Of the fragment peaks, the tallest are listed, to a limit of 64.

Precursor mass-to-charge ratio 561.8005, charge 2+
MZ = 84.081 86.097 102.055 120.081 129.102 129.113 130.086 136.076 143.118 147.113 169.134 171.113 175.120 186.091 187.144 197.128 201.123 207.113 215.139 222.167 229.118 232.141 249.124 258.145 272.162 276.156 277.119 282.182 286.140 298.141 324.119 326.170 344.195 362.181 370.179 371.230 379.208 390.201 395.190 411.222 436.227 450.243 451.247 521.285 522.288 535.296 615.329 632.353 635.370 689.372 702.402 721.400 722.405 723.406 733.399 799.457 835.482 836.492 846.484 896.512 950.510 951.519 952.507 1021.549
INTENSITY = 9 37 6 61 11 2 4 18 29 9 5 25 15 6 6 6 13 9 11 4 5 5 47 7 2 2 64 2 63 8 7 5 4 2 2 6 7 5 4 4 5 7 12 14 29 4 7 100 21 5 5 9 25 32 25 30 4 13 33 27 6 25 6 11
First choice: FELTPVFNR
Match probability: 99%
Next best: none in contention
PTMs: none
Chemical formula: C53H79N13O14
Error: -0.4 ppm
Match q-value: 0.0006
Taxon: Sordaria macrospora
Observed mass: 1121.586 Da
Stretches of unproven order: F1-E2, F7-N8
Marked peaks: 86.10 = immonium L/I | 102.06 = immonium E | 120.08 = immonium F | 129.11 = immonium R | 169.13 = PV-CO internal | 175.12 = y1 | 187.14 = LT-CO internal | 197.13 = PV internal | 215.14 = LT internal | 249.12 = a2 | 277.12 = b2 | 344.20 = PVF internal | 390.20 = b3 | 436.23 = y3 | 535.30 = y4 | 615.33 = y5-NH3 | 632.35 = y5 | 733.40 = y6 | 846.48 = y7

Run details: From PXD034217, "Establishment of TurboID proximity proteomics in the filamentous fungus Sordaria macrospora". The biological source of the sample is Sordaria macrospora. The study establishes TurboID-based proximity labeling (BioID) in the filamentous fungus Sordaria macrospora, using the STRIPAK complex interactor SCI1 as bait. Four biological replicates of a deletion strain complemented with SCI1-TurboID and four of a control strain expressing free TurboID were biotin-boosted, and biotinylated proteins were affinity-enriched and quantified label-free. Conditions of this sample: material: mycelium; medium: Sordaria Westergaard's medium with 50 nM biotin and 40 mg/L arginine; time: 4 days growth; treatment: biotin boost 10 µM, 30 min; extract: biotin affinity purification (Strep-Tactin). Peptides were generated by digestion with trypsin. Recorded on Q Exactive HF. Peaks come from MaxQuant's processed lists, in which most multiply charged fragments are given as 1+.